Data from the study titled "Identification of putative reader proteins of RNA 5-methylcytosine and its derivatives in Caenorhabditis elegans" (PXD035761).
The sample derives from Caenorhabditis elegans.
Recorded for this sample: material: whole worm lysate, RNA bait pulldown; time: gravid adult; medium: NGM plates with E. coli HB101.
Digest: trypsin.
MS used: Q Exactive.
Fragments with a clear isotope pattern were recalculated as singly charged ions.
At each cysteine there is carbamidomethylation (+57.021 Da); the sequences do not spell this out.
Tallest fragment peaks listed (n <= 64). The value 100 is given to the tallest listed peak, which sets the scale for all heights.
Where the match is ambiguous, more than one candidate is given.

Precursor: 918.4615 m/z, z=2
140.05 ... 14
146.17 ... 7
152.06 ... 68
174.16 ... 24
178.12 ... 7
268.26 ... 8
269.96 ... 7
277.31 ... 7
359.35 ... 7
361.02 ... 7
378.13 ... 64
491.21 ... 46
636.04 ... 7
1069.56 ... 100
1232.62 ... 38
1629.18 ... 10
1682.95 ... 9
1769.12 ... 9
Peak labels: {"378.13": "b3+", "491.21": "b4+", "1069.56": "y9+", "1232.62": "y10+"}
Putative IDs:
- DDFIIYPQQQEAQLK | probable
Chemical formula: C83H126N20O27
Calculated mass: 1834.9101 Da
Intensity explained: 57%
Protein: Polynucleotide 5'-hydroxyl-kinase nol-9 (nol-9, Q9U3B6)
Position in protein: 154-168
Observed mass: 1834.908 Da